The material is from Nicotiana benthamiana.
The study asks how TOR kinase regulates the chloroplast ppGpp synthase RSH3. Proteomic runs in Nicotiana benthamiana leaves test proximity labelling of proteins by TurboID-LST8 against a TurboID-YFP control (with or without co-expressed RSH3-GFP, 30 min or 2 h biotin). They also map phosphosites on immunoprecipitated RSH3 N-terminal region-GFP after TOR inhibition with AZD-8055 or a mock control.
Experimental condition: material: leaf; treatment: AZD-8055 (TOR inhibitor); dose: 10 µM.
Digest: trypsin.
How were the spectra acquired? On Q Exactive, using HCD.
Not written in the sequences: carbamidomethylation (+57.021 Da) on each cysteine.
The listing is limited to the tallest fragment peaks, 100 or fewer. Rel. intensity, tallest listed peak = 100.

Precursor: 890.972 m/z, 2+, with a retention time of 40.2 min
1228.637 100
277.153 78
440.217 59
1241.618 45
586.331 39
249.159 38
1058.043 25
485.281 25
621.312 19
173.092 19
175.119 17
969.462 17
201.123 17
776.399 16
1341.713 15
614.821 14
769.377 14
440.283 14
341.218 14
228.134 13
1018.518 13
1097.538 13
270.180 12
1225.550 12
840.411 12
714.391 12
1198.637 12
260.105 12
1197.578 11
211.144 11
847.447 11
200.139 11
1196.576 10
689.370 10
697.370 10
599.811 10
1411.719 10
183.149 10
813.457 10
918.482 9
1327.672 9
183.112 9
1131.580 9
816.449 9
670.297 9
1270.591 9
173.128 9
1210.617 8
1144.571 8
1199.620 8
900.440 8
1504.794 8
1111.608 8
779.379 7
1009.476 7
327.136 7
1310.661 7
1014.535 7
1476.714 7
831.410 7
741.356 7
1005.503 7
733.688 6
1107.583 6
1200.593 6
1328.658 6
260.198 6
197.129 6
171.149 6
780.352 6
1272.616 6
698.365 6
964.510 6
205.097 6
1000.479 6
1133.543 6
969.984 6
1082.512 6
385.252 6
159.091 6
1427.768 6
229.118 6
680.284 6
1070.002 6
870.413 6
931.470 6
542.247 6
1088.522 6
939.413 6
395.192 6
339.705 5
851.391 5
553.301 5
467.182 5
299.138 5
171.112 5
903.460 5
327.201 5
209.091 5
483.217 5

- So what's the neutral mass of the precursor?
  1779.929 Da, from (m/z − 1.00728) × 2.

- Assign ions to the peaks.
  249.159 is a2; 260.198 is y2; 277.153 is b2; 440.217 is b3; 542.247 is int. PLSDE; 553.301 is b4; 614.821 is y11 2+; 670.297 is int. PLSDEQ; 816.449 is y7; 931.470 is y8; 1000.479 is y9-H2O; 1018.518 is y9; 1131.580 is y10; 1210.617 is y11-H2O; 1228.637 is y11; 1341.713 is y12; 1504.794 is y13

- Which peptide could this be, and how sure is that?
  IYYLPLSDEQVAEKL
Assignment confidence: confident, 99%

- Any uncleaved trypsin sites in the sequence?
  Missed cleavages: 1; C-terminal to K14.